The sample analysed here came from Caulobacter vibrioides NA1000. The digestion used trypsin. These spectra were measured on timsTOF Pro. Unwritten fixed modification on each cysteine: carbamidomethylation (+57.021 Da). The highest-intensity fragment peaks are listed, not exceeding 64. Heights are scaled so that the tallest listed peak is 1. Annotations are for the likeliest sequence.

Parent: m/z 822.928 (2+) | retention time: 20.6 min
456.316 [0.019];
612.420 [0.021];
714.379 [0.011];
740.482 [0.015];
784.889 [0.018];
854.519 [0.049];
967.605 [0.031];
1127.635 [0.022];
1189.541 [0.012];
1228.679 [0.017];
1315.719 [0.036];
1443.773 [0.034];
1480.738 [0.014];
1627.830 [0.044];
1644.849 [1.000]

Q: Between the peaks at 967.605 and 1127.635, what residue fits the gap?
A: The match is cysteine (C) with carbamidomethylation: gap 160.030, residue mass 160.031.

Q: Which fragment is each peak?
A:
456.316 y4
612.420 y5
740.482 y6
854.519 y7
967.605 y8
1127.635 y9
1228.679 y10
1315.719 y11
1443.773 y12
1189.541 b10
1480.738 b13-H2O
1644.849 parent

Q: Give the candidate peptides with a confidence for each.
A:
#1 SNQSTCINQRPLVK (99%)

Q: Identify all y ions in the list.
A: y4, y5, y6, y7, y8, y9, y10, y11 and y12.

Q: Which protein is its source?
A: DNA-directed RNA polymerase subunit beta (rpoB, B8GZW7), residues 765 to 778.

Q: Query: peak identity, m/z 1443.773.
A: For m/z 1443.773, the assignment is y12: the last 12 residues (QSTCINQRPLVK), charge 1+.

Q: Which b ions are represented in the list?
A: b10.